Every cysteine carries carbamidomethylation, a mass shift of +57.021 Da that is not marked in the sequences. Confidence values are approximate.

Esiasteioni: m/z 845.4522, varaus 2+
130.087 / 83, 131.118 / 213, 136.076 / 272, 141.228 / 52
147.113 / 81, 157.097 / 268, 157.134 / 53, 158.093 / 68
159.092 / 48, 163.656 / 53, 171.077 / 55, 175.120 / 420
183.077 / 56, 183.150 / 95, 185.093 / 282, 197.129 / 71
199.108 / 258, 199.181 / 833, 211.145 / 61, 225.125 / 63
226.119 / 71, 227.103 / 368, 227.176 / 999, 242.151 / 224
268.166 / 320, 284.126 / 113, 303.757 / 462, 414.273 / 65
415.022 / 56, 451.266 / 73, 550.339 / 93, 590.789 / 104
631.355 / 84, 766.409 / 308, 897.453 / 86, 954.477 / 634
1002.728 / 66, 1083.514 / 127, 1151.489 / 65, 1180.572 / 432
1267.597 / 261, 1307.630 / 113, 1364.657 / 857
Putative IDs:
  LLVPSPEGMSEVYLR (99%)
Error: +5.4 ppm; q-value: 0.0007; Protein: FERM domain containing kindlin 3 (FERMT3, A0A5F5PTW4); Protein positions: 420-434; Organism: Equus caballus; Measured neutral mass: 1688.890 Da
Ions assigned:
ion	m/z
imm Y	136.076
int. PS-CO	157.097
y1-NH3	158.093
y1	175.120
int. PS	185.093
int. VP	197.129
int. PE-CO	199.108
a2	199.181
int. PE	227.103
b2	227.176
int. PEG	284.126
y3	451.266
y4	550.339
y10^2	590.789
y6	766.409
y7	897.453
y8	954.477
y9	1083.514
y10	1180.572
y11	1267.597
y12	1364.657

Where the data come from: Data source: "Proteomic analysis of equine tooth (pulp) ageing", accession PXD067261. The sample comes from Equus caballus. Recorded for this sample: material: dental pulp of cheek tooth; extract: guanidine hydrochloride extract. Proteins were subjected to digestion with trypsin. Tandem mass spectra were obtained on Q Exactive HF.